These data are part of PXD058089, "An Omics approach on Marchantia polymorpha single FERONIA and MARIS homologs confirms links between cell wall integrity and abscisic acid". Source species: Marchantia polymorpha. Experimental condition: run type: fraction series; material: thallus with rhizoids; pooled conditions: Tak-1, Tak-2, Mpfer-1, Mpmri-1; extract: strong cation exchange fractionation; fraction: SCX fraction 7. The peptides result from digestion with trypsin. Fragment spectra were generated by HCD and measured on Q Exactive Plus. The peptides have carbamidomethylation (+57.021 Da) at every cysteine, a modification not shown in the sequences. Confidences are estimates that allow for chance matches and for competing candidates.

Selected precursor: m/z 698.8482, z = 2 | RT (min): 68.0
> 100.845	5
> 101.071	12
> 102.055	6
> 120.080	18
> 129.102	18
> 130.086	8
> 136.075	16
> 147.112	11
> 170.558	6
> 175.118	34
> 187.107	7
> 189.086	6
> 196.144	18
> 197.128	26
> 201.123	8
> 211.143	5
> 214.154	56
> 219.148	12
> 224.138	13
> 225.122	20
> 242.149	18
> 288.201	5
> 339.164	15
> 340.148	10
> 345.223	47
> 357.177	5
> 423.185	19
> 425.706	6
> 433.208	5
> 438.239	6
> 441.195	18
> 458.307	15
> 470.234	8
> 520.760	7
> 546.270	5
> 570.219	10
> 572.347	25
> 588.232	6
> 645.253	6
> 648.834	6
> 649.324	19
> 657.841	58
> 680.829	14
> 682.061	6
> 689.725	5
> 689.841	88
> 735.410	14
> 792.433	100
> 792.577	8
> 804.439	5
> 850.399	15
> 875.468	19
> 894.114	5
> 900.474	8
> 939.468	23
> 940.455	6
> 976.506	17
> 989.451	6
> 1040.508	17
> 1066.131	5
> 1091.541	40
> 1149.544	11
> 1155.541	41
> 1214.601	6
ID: QLDTM(+15.99)GYNIGIR
Confidence: almost certain, 99%
Mods: oxidation on M5
Formula: C59H97N17O20S
Theoretical neutral mass: 1395.6816 Da
Bond coverage: 10 of 11
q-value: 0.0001
From protein: Trafficking protein particle complex subunit (AXG93_2016s1000, A0A176VXS5)
Location: 47-58
Peaks accounted for: 792.433 [y7] | 689.841 [p-H2O++] | 214.154 [a2] | 345.223 [y3] | 1155.541 [y10] | 1091.541 [y10-CH4SO] | 175.118 [y1] | 572.347 [y5] | 939.468 [y8] | 225.122 [b2-NH3] | 875.468 [y8-CH4SO] | 242.149 [b2] | 441.195 [b4-NH3] | 1040.508 [y9] | 136.075 [imm(Y)] | 458.307 [y4] | 339.164 [b3-H2O] | 735.410 [y6] | 224.138 [b2-H2O] | 101.071 [a1] | 340.148 [b3-NH3] | 470.234 [y8++] | 520.760 [y9++] | 588.232 [b5-NH3] | 438.239 [y8-CH4SO++] | 645.253 [b6-NH3] | 288.201 [y2] | 357.177 [b3]